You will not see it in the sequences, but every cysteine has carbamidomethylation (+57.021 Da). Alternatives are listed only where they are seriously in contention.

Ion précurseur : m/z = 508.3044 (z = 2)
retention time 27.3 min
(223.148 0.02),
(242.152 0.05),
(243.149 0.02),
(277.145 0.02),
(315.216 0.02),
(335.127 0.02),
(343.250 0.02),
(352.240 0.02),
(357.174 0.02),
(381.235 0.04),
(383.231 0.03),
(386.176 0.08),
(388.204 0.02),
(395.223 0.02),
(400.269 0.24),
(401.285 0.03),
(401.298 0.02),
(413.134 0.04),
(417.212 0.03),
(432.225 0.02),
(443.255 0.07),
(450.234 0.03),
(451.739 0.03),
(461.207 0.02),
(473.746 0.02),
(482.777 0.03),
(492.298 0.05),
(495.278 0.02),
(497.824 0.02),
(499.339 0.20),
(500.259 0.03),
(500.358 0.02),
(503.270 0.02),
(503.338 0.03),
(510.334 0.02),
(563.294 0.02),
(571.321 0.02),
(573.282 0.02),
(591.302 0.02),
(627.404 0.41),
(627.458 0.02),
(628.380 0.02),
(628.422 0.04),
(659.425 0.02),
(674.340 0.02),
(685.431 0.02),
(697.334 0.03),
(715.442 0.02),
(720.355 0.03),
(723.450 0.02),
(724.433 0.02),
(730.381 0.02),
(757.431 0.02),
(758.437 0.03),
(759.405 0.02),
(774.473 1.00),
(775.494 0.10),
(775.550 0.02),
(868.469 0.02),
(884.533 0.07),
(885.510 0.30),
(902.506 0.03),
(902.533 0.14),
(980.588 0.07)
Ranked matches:
1) LQFQVPKR	0.99
Calculated mass: 1014.5974 Da; Error: -3.2 ppm; Bonds covered: 5 of 7; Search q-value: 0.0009; Precursor neutral mass: 1014.594 Da; Order not fixed by the main ion series: P6-R8
Assignments: b2 = 242.152, y3 = 400.269, y7-NH3²⁺ = 443.255, y4 = 499.339, b4-NH3 = 500.259, internal-QFQV = 503.270, y5 = 627.404, y6-NH3 = 757.431, y6 = 774.473, y7-NH3 = 885.510, y7 = 902.533

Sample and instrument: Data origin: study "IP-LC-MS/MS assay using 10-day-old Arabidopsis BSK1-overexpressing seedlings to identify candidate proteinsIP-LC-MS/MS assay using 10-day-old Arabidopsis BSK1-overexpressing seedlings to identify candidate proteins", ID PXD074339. The sample originates from Arabidopsis thaliana. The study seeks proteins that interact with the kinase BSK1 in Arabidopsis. The sample: material: seedlings; time: 10 days; extract: anti-GFP immunoprecipitation. The digest was prepared with trypsin. Setup: timsTOF Pro, CID.